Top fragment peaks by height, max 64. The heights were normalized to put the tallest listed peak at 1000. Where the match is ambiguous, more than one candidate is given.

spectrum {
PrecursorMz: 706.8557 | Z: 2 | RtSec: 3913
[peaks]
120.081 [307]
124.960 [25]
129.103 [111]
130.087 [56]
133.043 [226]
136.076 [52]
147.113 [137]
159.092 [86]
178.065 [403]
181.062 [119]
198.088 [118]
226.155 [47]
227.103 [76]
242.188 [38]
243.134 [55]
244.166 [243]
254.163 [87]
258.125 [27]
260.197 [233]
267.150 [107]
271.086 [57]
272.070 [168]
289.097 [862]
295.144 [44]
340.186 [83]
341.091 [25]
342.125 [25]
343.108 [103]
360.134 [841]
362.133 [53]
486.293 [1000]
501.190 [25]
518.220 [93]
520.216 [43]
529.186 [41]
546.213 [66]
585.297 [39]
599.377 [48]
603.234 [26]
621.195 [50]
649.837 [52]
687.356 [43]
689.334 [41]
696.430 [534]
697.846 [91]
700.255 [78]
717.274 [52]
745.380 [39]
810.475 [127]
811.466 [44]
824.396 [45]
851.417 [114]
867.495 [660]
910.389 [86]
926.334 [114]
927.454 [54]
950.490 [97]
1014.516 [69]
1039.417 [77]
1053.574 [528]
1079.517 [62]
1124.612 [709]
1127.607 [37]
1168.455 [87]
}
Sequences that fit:
- C(+57.02)QAWGNPLPELK (confidence 99%)
Modifications: carbamidomethylation on C1
Bonds covered: 9 of 11
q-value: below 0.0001
Protein: Intercellular adhesion molecule 1 (ICAM1, P05362)
Residues: 419-430
Precursor neutral mass: 1411.697 Da
Fragment annotation: 129.103 = y1-H2O; 130.087 = y1-NH3; 133.043 = a1; 147.113 = y1; 159.092 = imm(W); 227.103 = internal-PE; 242.188 = y2-H2O; 243.134 = internal-EL; 258.125 = internal-AW; 260.197 = y2; 271.086 = b2-H2O; 272.070 = b2-NH3; 289.097 = b2; 340.186 = internal-LPE; 342.125 = b3-H2O; 343.108 = b3-NH3; 360.134 = b3; 486.293 = y4; 518.220 = a4; 529.186 = b4-NH3; 546.213 = b4; 599.377 = y5; 603.234 = b5; 696.430 = y6; 697.846 = parent-H2O++; 700.255 = b6-NH3; 717.274 = b6; 810.475 = y7; 867.495 = y8; 910.389 = b8-NH3; 1053.574 = y9; 1124.612 = y10

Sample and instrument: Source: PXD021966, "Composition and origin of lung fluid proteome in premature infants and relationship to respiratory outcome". Organism of origin: Homo sapiens. Conditions of this sample: material: tracheal aspirate; clinical group: intubated premature infant with lung injury. The proteins had been digested by trypsin. Which instrument and fragmentation? Q Exactive and HCD.